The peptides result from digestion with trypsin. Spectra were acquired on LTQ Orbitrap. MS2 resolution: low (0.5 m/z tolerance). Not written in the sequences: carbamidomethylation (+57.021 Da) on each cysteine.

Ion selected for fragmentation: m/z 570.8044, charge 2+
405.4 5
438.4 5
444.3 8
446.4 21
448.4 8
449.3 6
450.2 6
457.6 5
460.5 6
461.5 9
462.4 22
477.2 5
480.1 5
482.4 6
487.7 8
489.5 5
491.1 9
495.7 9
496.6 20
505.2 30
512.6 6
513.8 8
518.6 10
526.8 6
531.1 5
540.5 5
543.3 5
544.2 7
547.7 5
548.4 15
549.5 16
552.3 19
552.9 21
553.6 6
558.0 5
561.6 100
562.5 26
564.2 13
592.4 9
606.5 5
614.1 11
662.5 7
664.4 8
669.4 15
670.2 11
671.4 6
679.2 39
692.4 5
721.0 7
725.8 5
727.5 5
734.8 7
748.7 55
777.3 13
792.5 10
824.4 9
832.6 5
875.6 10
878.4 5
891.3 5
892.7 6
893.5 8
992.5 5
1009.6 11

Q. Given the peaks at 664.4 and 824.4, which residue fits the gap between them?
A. With a residue mass of 160.0, cysteine (C) with carbamidomethylation matches the gap of 160.0.

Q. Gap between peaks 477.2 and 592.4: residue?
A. Spacing 115.2 -> aspartate (D), residue mass 115.0.

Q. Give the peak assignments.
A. y4 = 477.2; y5 = 592.4; y6 = 679.2; y7 = 792.5; y8 = 893.5; b4 = 462.4; b5 = 549.5; b6 = 664.4; b7 = 824.4; b9 = 1009.6; b9++ = 505.2; b4-H2O = 444.3; b9-NH3 = 992.5; p-H2O++ = 561.6

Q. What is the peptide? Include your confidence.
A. {"K(+6)ITISDCGQL": 0.99}